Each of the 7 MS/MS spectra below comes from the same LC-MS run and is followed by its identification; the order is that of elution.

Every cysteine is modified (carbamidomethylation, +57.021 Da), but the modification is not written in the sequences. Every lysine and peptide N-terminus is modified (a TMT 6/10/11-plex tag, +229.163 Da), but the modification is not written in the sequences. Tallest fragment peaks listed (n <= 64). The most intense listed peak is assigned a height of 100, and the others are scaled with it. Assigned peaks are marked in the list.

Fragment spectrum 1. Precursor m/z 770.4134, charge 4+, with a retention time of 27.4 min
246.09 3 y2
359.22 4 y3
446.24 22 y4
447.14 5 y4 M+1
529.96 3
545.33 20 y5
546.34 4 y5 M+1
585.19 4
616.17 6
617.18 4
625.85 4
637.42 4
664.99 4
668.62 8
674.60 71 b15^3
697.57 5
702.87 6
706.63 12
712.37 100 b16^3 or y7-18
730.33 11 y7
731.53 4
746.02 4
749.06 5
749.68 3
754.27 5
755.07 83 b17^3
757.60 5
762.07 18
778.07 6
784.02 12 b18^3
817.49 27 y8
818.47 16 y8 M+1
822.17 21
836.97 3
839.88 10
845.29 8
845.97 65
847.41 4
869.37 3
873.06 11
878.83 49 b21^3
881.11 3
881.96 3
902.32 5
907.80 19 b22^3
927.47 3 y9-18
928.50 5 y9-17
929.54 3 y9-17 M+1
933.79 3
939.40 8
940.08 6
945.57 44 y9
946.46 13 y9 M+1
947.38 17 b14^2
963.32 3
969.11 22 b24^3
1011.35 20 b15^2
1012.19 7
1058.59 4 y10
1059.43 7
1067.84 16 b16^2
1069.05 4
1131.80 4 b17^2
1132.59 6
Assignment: REDRPISFYQLGSNQLQSNAVSLAR (prob. 0.99)
Modified residues: only the fixed ones
Protein match: Arf-GAP with SH3 domain, ANK repeat and PH domain-containing protein 2 (ASAP2, O43150)
Position in protein: 716-740
Taxon: Homo sapiens
Measured neutral mass: 3077.624 Da
Order taken from the database: R1-N14, N19-A20

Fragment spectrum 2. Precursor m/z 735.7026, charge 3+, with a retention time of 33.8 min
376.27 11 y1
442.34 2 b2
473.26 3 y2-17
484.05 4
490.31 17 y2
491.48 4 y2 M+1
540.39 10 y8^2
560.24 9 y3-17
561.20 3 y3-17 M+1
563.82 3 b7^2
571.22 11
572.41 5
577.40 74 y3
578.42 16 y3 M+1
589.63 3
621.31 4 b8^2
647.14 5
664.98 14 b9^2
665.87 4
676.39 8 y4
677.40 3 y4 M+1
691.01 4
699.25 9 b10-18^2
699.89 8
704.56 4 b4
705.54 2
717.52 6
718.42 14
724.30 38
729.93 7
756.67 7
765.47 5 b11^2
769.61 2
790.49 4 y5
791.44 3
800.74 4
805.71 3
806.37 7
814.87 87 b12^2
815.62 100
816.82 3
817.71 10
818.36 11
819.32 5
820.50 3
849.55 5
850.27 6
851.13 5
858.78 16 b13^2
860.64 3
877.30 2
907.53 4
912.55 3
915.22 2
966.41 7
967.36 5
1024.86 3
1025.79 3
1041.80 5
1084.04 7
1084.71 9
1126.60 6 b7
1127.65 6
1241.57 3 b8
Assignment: LVFDDFCDSSNVSNK (prob. 0.99)
Modified residues: only the fixed ones
Protein match: ORC ubiquitin ligase 1 (OBI1, Q5W0B1)
Position in protein: 426-440
Taxon: Homo sapiens
Measured neutral mass: 2204.086 Da
Order taken from the database: L1-V2, F3-D4, D5-C7

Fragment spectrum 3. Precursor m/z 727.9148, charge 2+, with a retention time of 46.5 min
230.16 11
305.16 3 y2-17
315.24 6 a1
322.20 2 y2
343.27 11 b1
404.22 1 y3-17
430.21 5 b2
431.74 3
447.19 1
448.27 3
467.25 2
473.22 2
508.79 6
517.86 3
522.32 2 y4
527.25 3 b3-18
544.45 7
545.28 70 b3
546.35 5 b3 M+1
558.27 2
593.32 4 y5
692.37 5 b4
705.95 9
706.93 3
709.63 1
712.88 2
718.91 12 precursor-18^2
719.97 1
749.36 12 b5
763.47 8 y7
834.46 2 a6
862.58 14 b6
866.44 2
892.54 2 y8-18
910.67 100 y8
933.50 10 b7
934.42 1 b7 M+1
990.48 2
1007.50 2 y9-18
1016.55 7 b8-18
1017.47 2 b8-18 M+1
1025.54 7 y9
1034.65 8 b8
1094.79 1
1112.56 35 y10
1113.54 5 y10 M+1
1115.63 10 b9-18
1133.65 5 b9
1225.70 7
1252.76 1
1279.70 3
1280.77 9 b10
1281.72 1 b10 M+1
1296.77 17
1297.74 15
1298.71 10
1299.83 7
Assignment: ISDFGLATVFR (prob. 0.99)
Modified residues: only the fixed ones
Protein match: Serine/threonine-protein kinase Chk1 (CHEK1, O14757)
Position in protein: 146-156
Taxon: Homo sapiens
Measured neutral mass: 1453.815 Da
Order taken from the database: none

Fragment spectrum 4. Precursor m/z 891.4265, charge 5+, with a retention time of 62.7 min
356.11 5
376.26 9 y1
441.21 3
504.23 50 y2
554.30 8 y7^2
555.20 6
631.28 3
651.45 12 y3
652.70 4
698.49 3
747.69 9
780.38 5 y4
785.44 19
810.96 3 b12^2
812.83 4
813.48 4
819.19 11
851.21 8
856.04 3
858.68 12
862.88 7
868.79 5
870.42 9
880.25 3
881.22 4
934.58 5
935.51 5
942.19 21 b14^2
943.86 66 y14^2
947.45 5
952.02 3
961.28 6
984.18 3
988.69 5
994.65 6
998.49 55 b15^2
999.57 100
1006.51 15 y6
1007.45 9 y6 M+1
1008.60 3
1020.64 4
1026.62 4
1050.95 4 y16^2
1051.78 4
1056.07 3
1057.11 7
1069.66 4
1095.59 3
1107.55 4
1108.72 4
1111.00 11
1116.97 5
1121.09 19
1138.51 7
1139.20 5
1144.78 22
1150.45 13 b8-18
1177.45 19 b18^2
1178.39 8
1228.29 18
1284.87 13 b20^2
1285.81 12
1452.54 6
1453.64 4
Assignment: SQTAEYMQSHVEDFLPFLTNPNTGDMYTPEEFQK (prob. 0.90)
Modified residues: only the fixed ones
Protein match: Deubiquitinase OTUD6B (OTUD6B, Q8N6M0)
Position in protein: 181-214
Taxon: Homo sapiens
Measured neutral mass: 4452.096 Da
Order taken from the database: S1-E12, D13-F14, P16-L18, T19-N20, P21-Y27, P29-E30

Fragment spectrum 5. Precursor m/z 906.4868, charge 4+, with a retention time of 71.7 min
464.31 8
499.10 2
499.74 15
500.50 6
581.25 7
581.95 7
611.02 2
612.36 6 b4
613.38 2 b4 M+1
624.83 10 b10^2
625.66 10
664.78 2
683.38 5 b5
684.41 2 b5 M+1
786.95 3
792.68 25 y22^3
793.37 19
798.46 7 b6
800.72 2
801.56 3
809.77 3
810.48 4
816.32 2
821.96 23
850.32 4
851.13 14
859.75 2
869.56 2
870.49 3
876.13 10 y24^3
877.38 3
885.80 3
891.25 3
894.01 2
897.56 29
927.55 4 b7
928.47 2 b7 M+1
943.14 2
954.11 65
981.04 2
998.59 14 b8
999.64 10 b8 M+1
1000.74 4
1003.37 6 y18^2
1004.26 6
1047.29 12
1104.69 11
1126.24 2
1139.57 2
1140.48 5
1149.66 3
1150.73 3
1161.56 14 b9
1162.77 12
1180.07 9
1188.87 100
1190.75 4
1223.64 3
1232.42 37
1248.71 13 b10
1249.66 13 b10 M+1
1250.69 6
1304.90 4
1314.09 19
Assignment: VAVIADEAYSPADSVLPTPVAEHSLELMLLSR (prob. 0.90)
Modified residues: only the fixed ones
Protein match: FERM domain-containing protein 5 (FRMD5, Q7Z6J6)
Position in protein: 416-447
Taxon: Homo sapiens
Measured neutral mass: 3621.918 Da
Order taken from the database: V1-I4, P11-S14, V15-R32

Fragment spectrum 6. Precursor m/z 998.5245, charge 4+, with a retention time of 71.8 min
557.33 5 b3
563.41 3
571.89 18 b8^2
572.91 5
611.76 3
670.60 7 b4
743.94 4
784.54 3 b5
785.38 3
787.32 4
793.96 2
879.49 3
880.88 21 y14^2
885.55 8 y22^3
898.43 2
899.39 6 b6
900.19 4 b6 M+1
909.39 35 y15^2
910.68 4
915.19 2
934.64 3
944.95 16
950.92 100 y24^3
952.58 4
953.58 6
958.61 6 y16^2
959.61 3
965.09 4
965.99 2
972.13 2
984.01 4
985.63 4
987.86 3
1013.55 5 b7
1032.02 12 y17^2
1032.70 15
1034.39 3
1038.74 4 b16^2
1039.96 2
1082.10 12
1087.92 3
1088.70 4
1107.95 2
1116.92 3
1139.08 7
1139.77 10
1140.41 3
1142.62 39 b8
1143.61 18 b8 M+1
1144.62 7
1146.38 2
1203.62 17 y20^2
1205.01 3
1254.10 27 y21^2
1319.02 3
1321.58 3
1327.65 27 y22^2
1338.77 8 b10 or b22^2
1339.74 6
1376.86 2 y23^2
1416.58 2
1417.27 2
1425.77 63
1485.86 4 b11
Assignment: VLDINDNEPVFTQDVFVGSVEELSAAHTLVM(+15.99)K (prob. 0.98)
Modified residues: oxidation on M31
Protein match: Desmoglein-2 (DSG2, Q14126)
Position in protein: 149-180
Taxon: Homo sapiens
Measured neutral mass: 3990.069 Da
Order taken from the database: V1-D3, Q13-V15, S19-K32

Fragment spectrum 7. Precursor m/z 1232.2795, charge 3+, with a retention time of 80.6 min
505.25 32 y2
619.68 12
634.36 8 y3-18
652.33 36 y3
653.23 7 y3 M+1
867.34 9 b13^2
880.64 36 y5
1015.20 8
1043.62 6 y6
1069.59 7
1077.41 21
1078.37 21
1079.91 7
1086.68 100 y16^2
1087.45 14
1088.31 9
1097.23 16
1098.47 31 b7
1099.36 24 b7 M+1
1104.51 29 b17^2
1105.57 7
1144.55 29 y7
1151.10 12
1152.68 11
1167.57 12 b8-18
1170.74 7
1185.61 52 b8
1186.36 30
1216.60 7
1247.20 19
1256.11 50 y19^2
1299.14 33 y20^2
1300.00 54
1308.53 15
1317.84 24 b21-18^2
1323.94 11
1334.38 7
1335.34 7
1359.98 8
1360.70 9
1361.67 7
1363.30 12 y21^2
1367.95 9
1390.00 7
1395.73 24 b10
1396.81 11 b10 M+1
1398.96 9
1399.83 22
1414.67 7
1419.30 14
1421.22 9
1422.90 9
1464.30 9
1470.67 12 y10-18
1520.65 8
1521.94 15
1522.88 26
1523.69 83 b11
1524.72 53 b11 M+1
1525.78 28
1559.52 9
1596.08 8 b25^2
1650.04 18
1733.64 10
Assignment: GYEDYLQSPLQPLMDNLESQTYEVFEK (prob. 0.99)
Modified residues: only the fixed ones
Protein match: Protein arginine N-methyltransferase 5 (PRMT5, O14744)
Position in protein: 303-329
Taxon: Homo sapiens
Measured neutral mass: 3693.817 Da
Order taken from the database: G1-L6, P9-L10, P12-L13, M14-L17, E18-Q20, E23-V24, E26-K27

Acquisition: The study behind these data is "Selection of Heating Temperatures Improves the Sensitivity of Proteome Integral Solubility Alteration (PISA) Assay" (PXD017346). Sample species: Homo sapiens. The study evaluates how the choice of heating temperatures affects the sensitivity of the proteome integral solubility alteration (PISA) thermal shift assay. Human cell line lysate was treated with a ligand (here 10 mM NAD) or control, heated at selected temperatures (52 and 54 °C), and the soluble fractions were compared by TMT-based quantitative proteomics. Recorded for this sample: material: cell line lysate. The sample was digested using trypsin. Fragment spectra were generated by CID and measured on Orbitrap Fusion. Low-resolution MS/MS; allow 0.5 m/z on fragment masses.